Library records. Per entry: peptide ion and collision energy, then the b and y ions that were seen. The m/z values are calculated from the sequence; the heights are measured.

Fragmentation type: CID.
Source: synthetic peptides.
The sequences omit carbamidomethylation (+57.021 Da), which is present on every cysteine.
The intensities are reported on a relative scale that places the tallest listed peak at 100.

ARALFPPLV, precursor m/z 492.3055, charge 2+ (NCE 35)
<pre>
328.223,6% y3
377.224,13% b7(2+)
412.267,4% b4
425.276,56% y4
433.766,100% b8(2+)
559.335,54% b5
572.344,2% y5
656.388,3% b6
866.525,7% b8
</pre>

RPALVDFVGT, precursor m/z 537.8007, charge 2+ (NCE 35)
<pre>
177.087,17% y2
254.161,7% b2
269.179,9% b5(2+)
276.155,5% y3
400.227,22% b7(2+)
423.224,3% y4
438.282,12% b4
449.761,100% b8(2+)
478.272,90% b9(2+)
538.251,1% y5
637.319,5% y6
652.378,10% b6
799.446,47% b7
821.440,3% y8
898.515,97% b8
955.536,21% b9
</pre>

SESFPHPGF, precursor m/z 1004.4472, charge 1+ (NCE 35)
<pre>
320.160,21% y3
451.182,6% b4
457.219,5% y4
548.235,2% b5
554.272,61% y5
685.294,100% b6
701.341,11% y6
782.347,7% b7
788.373,43% y7
839.368,14% b8
917.415,2% y8
</pre>

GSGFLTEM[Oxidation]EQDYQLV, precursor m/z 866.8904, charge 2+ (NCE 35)
<pre>
359.229,18% y3
462.235,27% b5
563.282,18% b6
637.319,18% y5
692.325,18% b7
765.378,18% y6
839.360,27% b8
968.403,18% b9
1041.456,45% y8
1096.462,36% b10
1170.498,18% y9
1211.489,45% b11
1271.546,36% y10
1374.552,45% b12
1502.610,100% b13
</pre>

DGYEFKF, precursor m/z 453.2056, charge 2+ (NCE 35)
<pre>
166.086,82% y1
173.056,10% b2
294.181,36% y2
336.119,25% b3
367.181,52% y5(2+)
370.666,14% b6(2+)
395.692,49% y6(2+)
441.250,100% y3
465.162,26% b4
570.292,81% y4
612.230,49% b5
733.356,34% y5
740.325,87% b6
790.377,10% y6
</pre>